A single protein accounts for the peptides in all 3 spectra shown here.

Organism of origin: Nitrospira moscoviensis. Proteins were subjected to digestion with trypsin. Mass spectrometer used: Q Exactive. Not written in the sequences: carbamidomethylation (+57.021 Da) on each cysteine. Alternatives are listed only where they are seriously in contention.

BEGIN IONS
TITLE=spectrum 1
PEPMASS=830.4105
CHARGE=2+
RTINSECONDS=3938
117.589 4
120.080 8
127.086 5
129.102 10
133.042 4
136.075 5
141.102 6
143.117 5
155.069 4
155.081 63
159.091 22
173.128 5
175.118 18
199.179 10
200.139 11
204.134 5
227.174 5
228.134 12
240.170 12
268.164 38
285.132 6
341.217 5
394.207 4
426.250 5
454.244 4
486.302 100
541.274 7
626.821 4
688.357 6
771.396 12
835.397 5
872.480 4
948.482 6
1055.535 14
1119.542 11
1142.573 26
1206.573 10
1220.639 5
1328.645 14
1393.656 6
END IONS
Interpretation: PGIWSGNIM[+15.9949]SDPTLR
Probability: 99%
Explained peaks: 127.086 (a2), 155.081 (b2), 159.091 (W immonium), 175.118 (y1), 200.139 (internal-NI-CO), 228.134 (internal-NI), 240.170 (a3), 268.164 (b3), 426.250 (a4), 454.244 (b4), 486.302 (y4), 541.274 (b5), 688.357 (y6), 771.396 (y7-CH4SO), 835.397 (y7), 948.482 (y8), 1119.542 (y10), 1142.573 (y11-CH4SO), 1206.573 (y11), 1328.645 (y12-CH4SO)

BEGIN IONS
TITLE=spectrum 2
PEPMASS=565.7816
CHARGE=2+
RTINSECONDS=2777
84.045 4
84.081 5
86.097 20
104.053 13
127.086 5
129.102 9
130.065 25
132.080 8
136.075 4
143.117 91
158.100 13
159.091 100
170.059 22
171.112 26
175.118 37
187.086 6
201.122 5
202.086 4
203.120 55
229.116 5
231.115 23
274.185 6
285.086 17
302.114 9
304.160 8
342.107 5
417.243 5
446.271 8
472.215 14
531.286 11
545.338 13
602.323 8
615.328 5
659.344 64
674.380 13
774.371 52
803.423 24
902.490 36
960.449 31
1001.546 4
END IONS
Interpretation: AVWDGANIER
Probability: 99%
Explained peaks: 84.045 (E-H2O immonium), 86.097 (L/I immonium), 143.117 (a2), 159.091 (W immonium), 171.112 (b2), 175.118 (y1), 302.114 (internal-WD), 304.160 (y2), 417.243 (y3), 472.215 (b4), 531.286 (y4), 602.323 (y5), 659.344 (y6), 774.371 (y7), 960.449 (y8)

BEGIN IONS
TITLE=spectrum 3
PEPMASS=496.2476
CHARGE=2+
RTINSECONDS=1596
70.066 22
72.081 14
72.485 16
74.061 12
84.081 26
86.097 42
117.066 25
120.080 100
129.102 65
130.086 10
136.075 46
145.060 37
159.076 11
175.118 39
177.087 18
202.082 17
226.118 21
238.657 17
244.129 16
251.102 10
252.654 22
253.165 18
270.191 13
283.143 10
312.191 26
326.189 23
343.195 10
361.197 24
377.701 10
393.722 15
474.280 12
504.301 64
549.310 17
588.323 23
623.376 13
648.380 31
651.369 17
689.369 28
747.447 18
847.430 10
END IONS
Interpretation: SGGTTNIWR
Probability: 99%
Explained peaks: 74.061 (T immonium), 86.097 (L/I immonium), 117.066 (a2), 145.060 (b2), 175.118 (y1), 202.082 (b3), 361.197 (y2), 474.280 (y3), 588.323 (y4), 689.369 (y5)

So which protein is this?
Putative Nitrite oxidoreductase, membrane subunit (NITMOv2_3624, A0A0K2GGE5).

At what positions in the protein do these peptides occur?
SGGTTNIWR (143-151), PGIWSGNIMSDPTLR (205-219), AVWDGANIER (293-302).

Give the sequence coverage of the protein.
Of 316 residues, they cover 34 (11%).